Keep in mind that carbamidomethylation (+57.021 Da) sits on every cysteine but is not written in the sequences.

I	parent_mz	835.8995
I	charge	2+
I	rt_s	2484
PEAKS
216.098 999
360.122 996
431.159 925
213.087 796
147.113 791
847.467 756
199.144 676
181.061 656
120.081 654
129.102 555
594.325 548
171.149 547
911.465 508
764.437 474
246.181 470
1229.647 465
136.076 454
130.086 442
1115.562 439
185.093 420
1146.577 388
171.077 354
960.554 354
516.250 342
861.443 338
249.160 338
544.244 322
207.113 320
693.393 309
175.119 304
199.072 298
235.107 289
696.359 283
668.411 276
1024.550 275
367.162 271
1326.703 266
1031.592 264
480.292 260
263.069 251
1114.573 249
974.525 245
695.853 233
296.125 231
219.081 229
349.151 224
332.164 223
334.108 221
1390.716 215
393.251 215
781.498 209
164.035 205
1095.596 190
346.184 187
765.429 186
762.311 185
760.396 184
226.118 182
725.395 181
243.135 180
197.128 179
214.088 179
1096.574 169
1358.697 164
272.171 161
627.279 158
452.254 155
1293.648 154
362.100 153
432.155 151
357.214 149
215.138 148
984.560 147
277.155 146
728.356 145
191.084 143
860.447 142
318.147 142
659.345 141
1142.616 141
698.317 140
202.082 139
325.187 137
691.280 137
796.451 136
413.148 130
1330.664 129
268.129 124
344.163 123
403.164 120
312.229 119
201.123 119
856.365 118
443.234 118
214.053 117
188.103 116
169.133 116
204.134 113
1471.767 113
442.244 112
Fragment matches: 175.119 (y_1 +R), 346.184 (y_3 +GN), 659.345 (y_6 +ALE), 760.396 (y_7 +T), 861.443 (y_8 +T), 974.525 (y_9 +L), 1146.577 (y_11 +GD), 277.155 (b_2 +YL), 1330.664 (y_13-CH4SO), 249.160 (a_2), 136.076 (immonium Y)
What it could be:
  YLTM(ox)GDLTTALEGNR: 0.90
Chemical formula: C70H115N19O26S
Theoretical neutral mass: 1669.7981 Da
Mass error: -8.2 ppm
Matched intensity: 10%
Bonds covered: 8 of 14
Species: Felis catus
Precursor neutral mass: 1669.784 Da
Order taken from the database: Y1-L2, T3-M4, G5-D6, A10-E12, G13-N14

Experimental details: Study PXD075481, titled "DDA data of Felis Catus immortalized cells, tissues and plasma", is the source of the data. Sample from Felis catus. The sample: material: brain tissue; health: healthy. The protease used was trypsin. Instrument = Q Exactive HF; fragmentation = HCD.